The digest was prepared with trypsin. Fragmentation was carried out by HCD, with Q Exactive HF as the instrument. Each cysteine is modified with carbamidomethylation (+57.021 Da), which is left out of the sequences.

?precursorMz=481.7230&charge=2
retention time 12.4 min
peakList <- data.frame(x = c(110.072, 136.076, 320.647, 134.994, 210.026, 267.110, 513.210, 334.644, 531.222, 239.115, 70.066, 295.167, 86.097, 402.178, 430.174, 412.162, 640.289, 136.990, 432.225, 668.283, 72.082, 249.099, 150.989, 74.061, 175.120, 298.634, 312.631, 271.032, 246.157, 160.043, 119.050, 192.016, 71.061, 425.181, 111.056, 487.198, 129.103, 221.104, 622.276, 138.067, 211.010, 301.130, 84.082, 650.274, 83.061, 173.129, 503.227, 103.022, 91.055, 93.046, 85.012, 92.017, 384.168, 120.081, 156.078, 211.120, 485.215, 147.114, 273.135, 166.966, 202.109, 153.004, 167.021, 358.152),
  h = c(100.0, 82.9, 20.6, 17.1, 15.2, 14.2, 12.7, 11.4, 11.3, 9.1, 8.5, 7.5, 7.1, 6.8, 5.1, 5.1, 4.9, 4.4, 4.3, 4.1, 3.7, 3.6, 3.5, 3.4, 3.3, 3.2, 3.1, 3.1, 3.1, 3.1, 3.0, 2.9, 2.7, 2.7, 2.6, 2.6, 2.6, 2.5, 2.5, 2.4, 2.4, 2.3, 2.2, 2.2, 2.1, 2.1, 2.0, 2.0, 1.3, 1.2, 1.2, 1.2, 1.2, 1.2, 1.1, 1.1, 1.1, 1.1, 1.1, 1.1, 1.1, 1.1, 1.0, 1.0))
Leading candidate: HEYTHYL
Match confidence: more likely than not, 75%
Peak identities: 295.167: y2, 432.225: y3, 267.110: b2, 430.174: b3, 531.222: b4, 668.283: b5, 334.644: b5^2, 249.099: b2-18, 412.162: b3-18, 513.210: b4-18, 650.274: b5-18, 239.115: a2, 402.178: a3, 503.227: a4, 640.289: a5, 273.135: internal HY-28, 301.130: internal HY, 74.061: imm T, 86.097: imm L/I, 110.072: imm H, 136.076: imm Y